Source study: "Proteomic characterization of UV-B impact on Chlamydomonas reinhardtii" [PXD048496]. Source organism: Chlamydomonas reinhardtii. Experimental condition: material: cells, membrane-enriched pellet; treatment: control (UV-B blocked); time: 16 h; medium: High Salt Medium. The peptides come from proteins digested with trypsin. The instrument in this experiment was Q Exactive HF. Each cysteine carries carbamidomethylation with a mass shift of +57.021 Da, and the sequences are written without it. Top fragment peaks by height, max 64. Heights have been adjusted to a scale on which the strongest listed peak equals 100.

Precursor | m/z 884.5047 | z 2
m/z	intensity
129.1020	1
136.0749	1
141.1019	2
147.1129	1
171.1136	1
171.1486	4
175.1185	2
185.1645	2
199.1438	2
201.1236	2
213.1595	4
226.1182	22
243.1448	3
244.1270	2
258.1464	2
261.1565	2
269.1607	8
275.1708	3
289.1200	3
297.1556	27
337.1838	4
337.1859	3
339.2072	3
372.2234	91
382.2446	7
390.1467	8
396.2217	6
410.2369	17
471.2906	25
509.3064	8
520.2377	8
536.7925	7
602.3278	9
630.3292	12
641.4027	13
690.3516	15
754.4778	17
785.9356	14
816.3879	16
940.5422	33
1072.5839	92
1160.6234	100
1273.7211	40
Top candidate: VVPAGALGYADLGIVPQK - 0.99
Calculated mass: 1766.9931 Da
Error: +1.0 ppm
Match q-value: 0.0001
Protein match: Putative NADH:ubiquinone oxidoreductase 39 kDa subunit (CHLRE_10g434450v5, Q6V506)
Protein's organism: Chlamydomonas reinhardtii
Neutral mass: 1766.995 Da
Fragment assignments: 129.10 = y1-18, 136.07 = Y immonium, 147.11 = y1, 171.11 = internal LG, 171.15 = a2, 185.16 = internal IV-28, 199.14 = b2, 213.16 = internal IV, 226.12 = internal PQ, 258.15 = y2-17, 275.17 = y2, 297.16 = internal PAGA, 372.22 = y3, 410.24 = internal PAGAL, 471.29 = y4, 641.40 = y6, 754.48 = y7, 940.54 = y9, 1160.62 = y11, 1273.72 = y12